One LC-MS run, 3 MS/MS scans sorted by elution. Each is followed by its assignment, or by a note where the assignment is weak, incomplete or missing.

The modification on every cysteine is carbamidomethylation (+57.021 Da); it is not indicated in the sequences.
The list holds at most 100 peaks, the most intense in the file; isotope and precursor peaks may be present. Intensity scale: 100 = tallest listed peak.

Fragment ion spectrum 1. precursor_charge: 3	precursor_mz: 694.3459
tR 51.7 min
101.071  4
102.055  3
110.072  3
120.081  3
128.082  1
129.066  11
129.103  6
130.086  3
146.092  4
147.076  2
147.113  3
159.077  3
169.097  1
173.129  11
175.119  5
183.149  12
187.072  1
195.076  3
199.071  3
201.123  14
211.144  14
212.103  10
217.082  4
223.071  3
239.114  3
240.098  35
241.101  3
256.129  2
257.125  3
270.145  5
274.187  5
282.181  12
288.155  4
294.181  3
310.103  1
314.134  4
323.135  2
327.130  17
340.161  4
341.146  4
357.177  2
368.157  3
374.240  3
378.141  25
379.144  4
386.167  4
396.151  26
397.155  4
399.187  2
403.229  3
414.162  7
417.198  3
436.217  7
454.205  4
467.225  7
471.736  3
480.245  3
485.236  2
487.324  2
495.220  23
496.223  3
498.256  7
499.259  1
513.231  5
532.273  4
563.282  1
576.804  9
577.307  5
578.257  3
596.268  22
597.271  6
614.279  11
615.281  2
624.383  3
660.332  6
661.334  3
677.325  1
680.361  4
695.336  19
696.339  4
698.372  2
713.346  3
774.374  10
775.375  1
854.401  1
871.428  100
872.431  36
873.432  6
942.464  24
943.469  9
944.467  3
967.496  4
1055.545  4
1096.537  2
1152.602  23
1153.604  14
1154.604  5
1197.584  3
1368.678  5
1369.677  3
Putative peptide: [Gln->pyro-Glu]-QQSSVTVSEPLAPNQEEVR (secure)
Mods: cyclisation to pyroglutamate on the N-terminus; Calculated mass: 2080.0073 Da; Source protein: AT-rich interactive domain-containing protein 4B (ARID4B, Q4LE39)
Identified fragments: 175.119 -> y1 +R, 274.187 -> y2 +V, 403.229 -> y3 +E, 532.273 -> y4 +E, 660.332 -> y5 +Q, 774.374 -> y6 +N, 871.428 -> y7 +P, 436.217 -> y7^2, 942.464 -> y8 +A, 471.736 -> y8^2, 1055.545 -> y9 +L, 1152.602 -> y10 +P, 576.804 -> y10^2, 1368.678 -> y12 +SE, 240.098 -> b2 +[Gln->pyro-Glu]-QQ, 327.130 -> b3 +S, 414.162 -> b4 +S, 513.231 -> b5 +V, 614.279 -> b6 +T, 713.346 -> b7 +V, 854.401 -> y7-NH3, 223.071 -> b2-NH3, 310.103 -> b3-NH3, 396.151 -> b4-H2O, 495.220 -> b5-H2O, 596.268 -> b6-H2O, 212.103 -> a2, 386.167 -> a4, 485.236 -> a5, 169.097 -> int AP, 173.129 -> int VT-CO, 183.149 -> int PL-CO, 199.071 -> int SE-H2O, 201.123 -> int VT, 211.144 -> int PL, 217.082 -> int SE, 270.145 -> int SVT-H2O, 282.181 -> int PLA, 288.155 -> int SVT, 314.134 -> int SEP, 340.161 -> int PNQ, 417.198 -> int TVSE, 101.071 -> imm(Q), 102.055 -> imm(E), 241.101 -> b2+i, 397.155 -> b4-H2O+i, 496.223 -> b5-H2O+i, 577.307 -> y10^2+i, 597.271 -> b6-H2O+i, 615.281 -> b6+i, 661.334 -> y5+i, 775.375 -> y6+i, 872.431 -> y7+i, 873.432 -> y7+2i, 943.469 -> y8+i, 944.467 -> y8+2i, 1153.604 -> y10+i, 1154.604 -> y10+2i, 1369.677 -> y12+i

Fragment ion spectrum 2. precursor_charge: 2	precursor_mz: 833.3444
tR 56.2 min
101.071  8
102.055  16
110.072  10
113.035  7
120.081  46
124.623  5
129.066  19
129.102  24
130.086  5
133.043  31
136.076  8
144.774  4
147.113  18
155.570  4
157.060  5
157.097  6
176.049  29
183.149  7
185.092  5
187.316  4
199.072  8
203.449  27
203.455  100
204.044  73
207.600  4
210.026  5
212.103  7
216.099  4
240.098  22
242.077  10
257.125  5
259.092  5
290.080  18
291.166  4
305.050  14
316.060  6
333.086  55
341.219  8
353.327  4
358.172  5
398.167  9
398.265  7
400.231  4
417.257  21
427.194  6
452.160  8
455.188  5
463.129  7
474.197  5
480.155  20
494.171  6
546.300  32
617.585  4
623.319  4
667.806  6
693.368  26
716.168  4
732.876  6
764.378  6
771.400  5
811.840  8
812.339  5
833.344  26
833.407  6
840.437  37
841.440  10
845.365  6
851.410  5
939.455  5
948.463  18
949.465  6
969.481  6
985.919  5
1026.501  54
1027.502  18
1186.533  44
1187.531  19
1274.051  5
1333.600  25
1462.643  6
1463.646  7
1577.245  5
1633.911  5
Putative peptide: [Carbamyl]-CEFCGEFFENRK (secure)
Mods: carbamylation on the N-terminus; Calculated mass: 1664.6712 Da; Source protein: Protein Wiz (WIZ, O95785)
Identified fragments: 147.113 -> y1 +K, 417.257 -> y3 +NR, 546.300 -> y4 +E, 693.368 -> y5 +F, 840.437 -> y6 +F, 969.481 -> y7 +E, 1026.501 -> y8 +G, 1186.533 -> y9 +C, 1333.600 -> y10 +F, 1462.643 -> y11 +E, 204.044 -> b1 +[Carbamyl]-C, 333.086 -> b2 +E, 480.155 -> b3 +F, 129.102 -> y1-H2O, 130.086 -> y1-NH3, 400.231 -> y3-NH3, 176.049 -> a1, 452.160 -> a3, 833.344 -> precursor^2, 494.171 -> int EFCG, 102.055 -> imm(E), 120.081 -> imm(F), 133.043 -> imm(C(cam)), 841.440 -> y6+i, 1027.502 -> y8+i, 1187.531 -> y9+i, 1463.646 -> y11+i

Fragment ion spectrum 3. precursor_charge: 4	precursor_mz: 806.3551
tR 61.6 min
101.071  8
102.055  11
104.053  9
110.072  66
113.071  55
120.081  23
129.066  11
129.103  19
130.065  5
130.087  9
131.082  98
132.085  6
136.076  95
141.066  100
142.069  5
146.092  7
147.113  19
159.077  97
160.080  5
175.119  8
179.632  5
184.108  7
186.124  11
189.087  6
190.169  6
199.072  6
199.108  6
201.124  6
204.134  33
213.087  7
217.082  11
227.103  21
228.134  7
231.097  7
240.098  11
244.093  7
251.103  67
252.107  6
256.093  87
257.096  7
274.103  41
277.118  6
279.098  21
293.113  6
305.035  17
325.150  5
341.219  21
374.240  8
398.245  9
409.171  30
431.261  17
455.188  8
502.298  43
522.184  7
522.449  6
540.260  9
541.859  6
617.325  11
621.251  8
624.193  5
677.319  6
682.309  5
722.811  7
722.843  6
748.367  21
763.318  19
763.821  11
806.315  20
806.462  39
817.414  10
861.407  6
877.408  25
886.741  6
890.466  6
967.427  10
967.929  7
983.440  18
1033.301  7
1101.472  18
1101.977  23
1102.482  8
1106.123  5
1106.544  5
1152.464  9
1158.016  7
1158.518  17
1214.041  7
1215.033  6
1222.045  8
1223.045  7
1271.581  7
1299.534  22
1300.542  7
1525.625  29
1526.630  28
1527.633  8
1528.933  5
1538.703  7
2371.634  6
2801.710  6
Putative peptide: GTDYENVQIHMGTIHPEFCDEMDAGGLGK picked at isotope +1 (uncertain); GTDYEN[Deamidated]VQIHMGTIHPEFCDEMDAGGLGK (outside chance)
Source protein: Chromosome alignment-maintaining phosphoprotein 1 (CHAMP1, Q96JM3)
Identified fragments for the leading candidate: 147.113 -> y1 +K, 204.134 -> y2 +G, 374.240 -> y4 +GL, 431.261 -> y5 +G, 502.298 -> y6 +A, 617.325 -> y7 +D, 748.367 -> y8 +M, 877.408 -> y9 +E, 1152.464 -> y11 +CD, 1299.534 -> y12 +F, 1525.625 -> y14 +PE, 763.318 -> y14^2, 967.427 -> y18^2, 1101.472 -> y20^2 +HM, 1158.016 -> y21^2 +I, 1222.045 -> y22^2 +Q, 1271.581 -> y23^2 +V, 983.440 -> y26^3 +YEN, 159.077 -> b2 +GT, 274.103 -> b3 +D, 129.103 -> y1-H2O, 130.087 -> y1-NH3, 186.124 -> y2-H2O, 141.066 -> b2-H2O, 256.093 -> b3-H2O, 131.082 -> a2, 129.066 -> int AG, 189.087 -> int TD-CO, 199.072 -> int TD-H2O, 199.108 -> int PE-CO, 217.082 -> int TD, 227.103 -> int PE, 228.134 -> int VQ, 244.093 -> int EN, 251.103 -> int DY-CO, 277.118 -> int EF, 279.098 -> int DY, 293.113 -> int YE, 341.219 -> int VQI, 522.184 -> int DYEN, 101.071 -> imm(Q), 102.055 -> imm(E), 104.053 -> imm(M), 110.072 -> imm(H), 120.081 -> imm(F), 136.076 -> imm(Y), 132.085 -> a2+i, 142.069 -> b2-H2O+i, 160.080 -> b2+i, 252.107 -> int DY-CO+i, 257.096 -> b3-H2O+i, 763.821 -> y14^2+i, 967.929 -> y18^2+i, 1101.977 -> y20^2+i, 1102.482 -> y20^2+2i, 1158.518 -> y21^2+i, 1300.542 -> y12+i, 1526.630 -> y14+i, 1527.633 -> y14+2i

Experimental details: Sample species: Homo sapiens. The proteins were cleaved with trypsin. Precursor fragmentation: HCD.